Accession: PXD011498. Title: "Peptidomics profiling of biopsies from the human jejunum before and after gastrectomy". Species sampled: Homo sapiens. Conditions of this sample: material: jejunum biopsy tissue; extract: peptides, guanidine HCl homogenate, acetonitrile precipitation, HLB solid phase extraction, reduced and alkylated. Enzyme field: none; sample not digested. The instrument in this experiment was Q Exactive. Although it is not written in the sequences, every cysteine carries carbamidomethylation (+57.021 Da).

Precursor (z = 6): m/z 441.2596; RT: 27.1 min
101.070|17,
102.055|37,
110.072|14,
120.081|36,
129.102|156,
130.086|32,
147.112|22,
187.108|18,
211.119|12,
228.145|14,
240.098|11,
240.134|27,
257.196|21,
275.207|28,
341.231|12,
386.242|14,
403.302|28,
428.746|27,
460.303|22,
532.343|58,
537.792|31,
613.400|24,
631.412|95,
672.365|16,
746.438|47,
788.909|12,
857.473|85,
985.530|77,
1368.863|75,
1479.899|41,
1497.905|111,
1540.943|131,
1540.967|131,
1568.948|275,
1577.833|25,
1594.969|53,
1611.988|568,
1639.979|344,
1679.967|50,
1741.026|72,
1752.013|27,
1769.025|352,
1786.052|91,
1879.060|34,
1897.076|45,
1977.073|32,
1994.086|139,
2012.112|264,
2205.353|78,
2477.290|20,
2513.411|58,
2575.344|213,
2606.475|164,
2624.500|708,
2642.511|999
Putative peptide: ARLFGIRAKRAKEAAEQDVEKKK
Match probability: 0.99
Mods: none
Molecular formula: C115H200N38O33
Theoretical neutral mass: 2641.5140 Da
Precursor error: -0.0 ppm
Share of listed intensity explained: 71%
Backbone bonds with an ion: 13 of 22
Protein match: Large ribosomal subunit protein eL13 (RPL13, P26373)
Position in protein: 189-211
Stretches of unproven order: A1-R2, F4-K12
Peak identities:
m/z 101.070: imm Q
m/z 102.055: imm E
m/z 120.081: imm F
m/z 129.102: y1-H2O
m/z 130.086: y1-NH3
m/z 147.112: y1
m/z 211.119: b2-NH3
m/z 228.145: b2
m/z 257.196: y2-H2O
m/z 275.207: y2
m/z 341.231: b3
m/z 403.302: y3
m/z 428.746: y7-H2O^2+
m/z 532.343: y4
m/z 537.792: y9^2+
m/z 613.400: y5-H2O
m/z 631.412: y5
m/z 746.438: y6
m/z 857.473: y7-NH3
m/z 985.530: y8-H2O
m/z 1368.863: b12
m/z 1479.899: b13-H2O
m/z 1497.905: b13
m/z 1540.943: a14
m/z 1568.948: b14
m/z 1611.988: a15
m/z 1639.979: b15
m/z 1741.026: a16
m/z 1769.025: b16
m/z 1879.060: b17-H2O
m/z 1897.076: b17
m/z 1994.086: b18-H2O
m/z 2012.112: b18
m/z 2642.511: prec